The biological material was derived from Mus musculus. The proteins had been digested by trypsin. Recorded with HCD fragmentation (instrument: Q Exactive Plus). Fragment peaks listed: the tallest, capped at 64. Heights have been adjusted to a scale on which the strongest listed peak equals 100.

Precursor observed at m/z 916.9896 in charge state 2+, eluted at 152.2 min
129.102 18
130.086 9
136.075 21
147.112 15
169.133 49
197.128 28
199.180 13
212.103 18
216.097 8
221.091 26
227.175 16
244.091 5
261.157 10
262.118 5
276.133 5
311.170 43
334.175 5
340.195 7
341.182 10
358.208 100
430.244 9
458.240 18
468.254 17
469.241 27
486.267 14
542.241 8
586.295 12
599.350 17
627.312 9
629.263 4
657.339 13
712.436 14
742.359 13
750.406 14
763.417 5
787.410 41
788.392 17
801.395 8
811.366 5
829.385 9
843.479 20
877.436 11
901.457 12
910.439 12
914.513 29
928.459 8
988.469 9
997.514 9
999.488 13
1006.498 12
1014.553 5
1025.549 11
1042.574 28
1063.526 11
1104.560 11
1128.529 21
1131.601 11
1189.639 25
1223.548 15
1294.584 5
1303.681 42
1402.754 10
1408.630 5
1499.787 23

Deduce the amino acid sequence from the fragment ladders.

Precursor: m/z 916.9896; charge: 2+; neutral mass: 1831.965 Da.

Reading from the C-terminal end, the y series starts at water plus a proton (19.018):
y1 147.112: +128.094 = K
y2 261.157: +114.045 = N
y3 358.208: +97.051 = P
y4 486.267: +128.059 = Q
y5 599.350: +113.083 = L/I
y6 712.436: +113.086 = L/I
y7 843.479: +131.043 = M
y8 914.513: +71.034 = A
y9 1042.574: +128.061 = Q
y10 1189.639: +147.065 = F
y11 1303.681: +114.042 = N
y12 1402.754: +99.073 = V
y13 1499.787: +97.033 = P
Final y -> MH+: 333.18 = a gap of unknown composition

From a start of one proton (1.007), the b ions read from the N-terminal end:
b2 221.091: +220.084 = possibly G + Y (order not shown)
b3 334.175: +113.084 = L/I

So far the sequence reads [220.084 Da]LPVNFQAMLLQPNK, with masses in place of the unread parts. L = Leu or Ile.

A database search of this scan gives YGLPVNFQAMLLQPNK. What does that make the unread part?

YG weighs 220.085, for the gap of 220.084.
Whole peptide: calculated 1831.965 Da, measured 1831.965.

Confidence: 99%
Explained peaks: 147.112 [y1], 261.157 [y2], 358.208 [y3], 486.267 [y4], 599.350 [y5], 712.436 [y6], 843.479 [y7], 914.513 [y8], 1042.574 [y9], 1189.639 [y10], 1303.681 [y11], 1402.754 [y12], 1499.787 [y13], 750.406 [y13++], 221.091 [b2], 334.175 [b3], 129.102 [y1-H2O], 130.086 [y1-NH3], 340.195 [y3-H2O], 341.182 [y3-NH3], 468.254 [y4-H2O], 469.241 [y4-NH3], 1025.549 [y9-NH3], 627.312 [b6-NH3], 901.457 [b8-H2O], 169.133 [internal-PV-CO], 197.128 [internal-PV], 199.180 [internal-LL-CO], 212.103 [internal-PN], 227.175 [internal-LL], 262.118 [internal-NF], 276.133 [internal-FQ], 311.170 [internal-PVN], 458.240 [internal-PVNF], 586.295 [internal-PVNFQ], 657.339 [internal-PVNFQA], 136.075 [immonium Y]
Probably mixed in: AYHEQLSVAEITNAC(cam)FEPANQMVK, charge 3, m/z 917.44; its peaks: 787.410 [y7], 829.385 [b7], 999.488 [b9], 1063.526 [y9], 1128.529 [b10], 1223.548 [y10], 1294.584 [y11], 1408.630 [y12]